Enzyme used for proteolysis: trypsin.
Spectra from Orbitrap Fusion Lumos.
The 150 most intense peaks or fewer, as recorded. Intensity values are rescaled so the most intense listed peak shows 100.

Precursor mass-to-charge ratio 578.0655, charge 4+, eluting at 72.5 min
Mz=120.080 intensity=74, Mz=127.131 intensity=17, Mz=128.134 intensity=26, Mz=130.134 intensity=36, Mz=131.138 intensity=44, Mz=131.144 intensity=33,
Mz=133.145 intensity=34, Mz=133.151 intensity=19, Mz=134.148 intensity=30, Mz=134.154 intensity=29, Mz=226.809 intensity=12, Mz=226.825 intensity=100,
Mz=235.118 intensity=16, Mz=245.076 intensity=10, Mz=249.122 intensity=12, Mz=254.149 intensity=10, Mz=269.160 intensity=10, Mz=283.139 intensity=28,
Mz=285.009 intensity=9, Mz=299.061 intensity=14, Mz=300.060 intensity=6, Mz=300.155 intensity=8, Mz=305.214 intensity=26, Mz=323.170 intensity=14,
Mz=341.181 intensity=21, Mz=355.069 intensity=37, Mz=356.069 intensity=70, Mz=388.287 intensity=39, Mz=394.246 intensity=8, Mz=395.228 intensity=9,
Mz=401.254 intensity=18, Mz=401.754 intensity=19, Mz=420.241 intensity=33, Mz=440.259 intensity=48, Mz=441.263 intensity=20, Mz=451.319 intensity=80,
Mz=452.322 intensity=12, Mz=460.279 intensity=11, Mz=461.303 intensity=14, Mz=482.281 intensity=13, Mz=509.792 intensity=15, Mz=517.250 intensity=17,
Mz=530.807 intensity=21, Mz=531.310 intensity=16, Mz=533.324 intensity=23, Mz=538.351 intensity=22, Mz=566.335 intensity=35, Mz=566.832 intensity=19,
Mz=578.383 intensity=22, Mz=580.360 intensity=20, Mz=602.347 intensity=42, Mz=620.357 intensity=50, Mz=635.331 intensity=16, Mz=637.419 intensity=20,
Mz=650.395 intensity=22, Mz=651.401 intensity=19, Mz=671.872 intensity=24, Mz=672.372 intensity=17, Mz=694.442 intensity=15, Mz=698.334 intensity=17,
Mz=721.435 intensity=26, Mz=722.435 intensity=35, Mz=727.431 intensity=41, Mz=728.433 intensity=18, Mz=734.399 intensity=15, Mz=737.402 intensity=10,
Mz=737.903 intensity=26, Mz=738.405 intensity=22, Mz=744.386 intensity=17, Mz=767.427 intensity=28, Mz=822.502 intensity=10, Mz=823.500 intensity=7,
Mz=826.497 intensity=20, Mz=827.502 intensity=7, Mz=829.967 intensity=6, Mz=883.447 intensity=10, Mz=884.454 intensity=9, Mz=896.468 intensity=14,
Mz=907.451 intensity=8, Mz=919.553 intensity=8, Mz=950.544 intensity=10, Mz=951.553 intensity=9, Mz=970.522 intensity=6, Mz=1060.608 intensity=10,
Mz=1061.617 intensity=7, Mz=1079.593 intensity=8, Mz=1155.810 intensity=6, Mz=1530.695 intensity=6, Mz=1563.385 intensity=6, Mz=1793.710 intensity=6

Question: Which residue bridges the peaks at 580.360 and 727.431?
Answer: Gap of 147.071 observed, consistent with residue mass 147.068 for phenylalanine (F).

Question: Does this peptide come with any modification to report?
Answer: Yes. To report: a TMTpro tag on the N-terminus, deamidation on Q14 and a TMTpro tag on K15.

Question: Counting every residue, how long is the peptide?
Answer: The peptide is 15 residues long.

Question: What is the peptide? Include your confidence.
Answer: (+304.21)-DISFEAPNAPHVFQ(+0.98)K(+304.21), probability 0.99

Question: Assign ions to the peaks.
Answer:
451.319 y1 +K(+304.21)
580.360 y2 +Q(+0.98)
727.431 y3 +F
826.497 y4 +V
482.281 y5^2 +H
1060.608 y6 +P
530.807 y6^2
671.872 y9^2 +PNA
420.241 b1 +(+304.21)-D
533.324 b2 +I
620.357 b3 +S
767.427 b4 +F
896.468 b5 +E
602.347 b3-H2O
283.139 int. APN
517.250 int. PNAPH
120.080 imm. F
305.214 whole tag
127.131 tag reporter
128.134 tag reporter
130.134 tag reporter
131.138 tag reporter
131.144 tag reporter
133.145 tag reporter
133.151 tag reporter
134.148 tag reporter
134.154 tag reporter
452.322 y1 M+1
531.310 y6^2 M+1
672.372 y9^2 M+1
728.433 y3 M+1
827.502 y4 M+1
1061.617 y6 M+1

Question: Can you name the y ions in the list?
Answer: y1, y2, y3, y4, y5, y6 and y9.

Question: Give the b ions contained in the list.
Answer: b1, b2, b3, b4 and b5.

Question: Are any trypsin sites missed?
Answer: The peptide contains none.